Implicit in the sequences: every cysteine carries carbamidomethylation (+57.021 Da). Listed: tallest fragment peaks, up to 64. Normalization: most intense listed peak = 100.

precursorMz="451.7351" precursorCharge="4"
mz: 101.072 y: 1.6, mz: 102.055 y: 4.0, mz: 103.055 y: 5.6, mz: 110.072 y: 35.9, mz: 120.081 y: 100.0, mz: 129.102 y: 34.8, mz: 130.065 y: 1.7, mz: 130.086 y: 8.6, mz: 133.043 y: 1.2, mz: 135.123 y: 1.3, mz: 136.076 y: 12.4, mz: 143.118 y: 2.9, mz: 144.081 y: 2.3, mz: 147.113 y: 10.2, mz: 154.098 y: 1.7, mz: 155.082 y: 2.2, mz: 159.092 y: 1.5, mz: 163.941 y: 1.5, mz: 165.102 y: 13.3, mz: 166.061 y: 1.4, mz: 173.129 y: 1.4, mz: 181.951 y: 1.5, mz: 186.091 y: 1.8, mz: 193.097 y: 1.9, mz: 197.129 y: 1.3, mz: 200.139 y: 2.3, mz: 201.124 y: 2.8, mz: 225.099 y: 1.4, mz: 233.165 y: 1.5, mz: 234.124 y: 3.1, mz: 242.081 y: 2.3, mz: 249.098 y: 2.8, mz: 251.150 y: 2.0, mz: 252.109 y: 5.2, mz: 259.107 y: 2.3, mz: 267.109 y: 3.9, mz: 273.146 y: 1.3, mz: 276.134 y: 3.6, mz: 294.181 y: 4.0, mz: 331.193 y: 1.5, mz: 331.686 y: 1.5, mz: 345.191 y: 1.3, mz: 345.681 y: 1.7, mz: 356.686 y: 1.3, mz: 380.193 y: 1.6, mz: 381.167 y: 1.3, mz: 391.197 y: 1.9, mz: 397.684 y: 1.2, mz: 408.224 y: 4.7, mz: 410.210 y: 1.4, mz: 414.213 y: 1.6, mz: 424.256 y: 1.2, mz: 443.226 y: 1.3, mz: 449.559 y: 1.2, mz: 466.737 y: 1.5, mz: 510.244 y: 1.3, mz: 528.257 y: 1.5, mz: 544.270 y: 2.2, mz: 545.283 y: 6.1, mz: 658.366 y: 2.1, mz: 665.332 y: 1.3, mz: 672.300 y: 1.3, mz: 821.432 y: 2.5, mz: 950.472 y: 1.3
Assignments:
ion	m/z
y1 +K	147.113
y2 +F	294.181
y3 +N	408.224
y4 +H	545.283
y4++	273.146
y5 +I	658.366
y6 +Y	821.432
y7 +E	950.472
y8++ +H	544.270
y10++ +LE	665.332
b2 +FQ	276.134
y1-H2O	129.102
y1-NH3	130.086
y3-NH3	391.197
y4-NH3	528.257
y7-H2O++	466.737
b2-NH3	259.107
int AK	200.139
int EH-H2O	249.098
int IH	251.150
int HN	252.109
int EH	267.109
int LEH	380.193
int YIH	414.213
Q immonium	101.072
E immonium	102.055
H immonium	110.072
F immonium	120.081
Y immonium	136.076
Candidate sequences:
1) FQAKLEHEYIHNFK (high, 99%)
Elemental formula: C85H122N22O22; Theoretical neutral mass: 1802.9104 Da; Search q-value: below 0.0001; Residues whose order the peaks leave open: F1-Q2, A3-K4, L5-E6

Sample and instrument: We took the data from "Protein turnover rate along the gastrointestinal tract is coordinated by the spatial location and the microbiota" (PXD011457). Sample origin: Mus musculus. Sample details: fraction: SAX fraction pH 3. Digestion of the proteins employed trypsin. The fragmentation method was HCD.